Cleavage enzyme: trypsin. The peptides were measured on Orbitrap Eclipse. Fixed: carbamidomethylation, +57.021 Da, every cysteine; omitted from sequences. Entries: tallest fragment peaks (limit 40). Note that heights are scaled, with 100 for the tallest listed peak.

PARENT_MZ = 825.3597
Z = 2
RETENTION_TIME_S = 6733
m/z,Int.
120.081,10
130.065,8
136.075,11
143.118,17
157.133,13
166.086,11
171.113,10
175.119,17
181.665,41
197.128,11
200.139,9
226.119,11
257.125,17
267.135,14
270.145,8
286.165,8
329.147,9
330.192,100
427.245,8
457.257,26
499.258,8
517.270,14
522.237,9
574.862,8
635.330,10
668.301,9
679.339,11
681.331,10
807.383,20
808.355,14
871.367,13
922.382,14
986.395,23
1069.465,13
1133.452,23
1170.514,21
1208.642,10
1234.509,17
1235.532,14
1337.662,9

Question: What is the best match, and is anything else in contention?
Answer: {"AVSSATFDSFDAM[Oxidation]ER": "very strong, 99%"}

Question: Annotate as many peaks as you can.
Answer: 175.119 -> y1, 522.237 -> y4, 871.367 -> y7, 986.395 -> y8, 1133.452 -> y9, 1234.509 -> y10, 171.113 -> b2, 517.270 -> b6, 1069.465 -> y9-CH4SO, 1170.514 -> y10-CH4SO, 499.258 -> b6-H2O, 143.118 -> a2, 120.081 -> immonium F

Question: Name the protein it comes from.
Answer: Uncharacterized protein Rv2557 (Rv2557, P9WLA5), residues 171 to 185.

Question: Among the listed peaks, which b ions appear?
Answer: b2 and b6.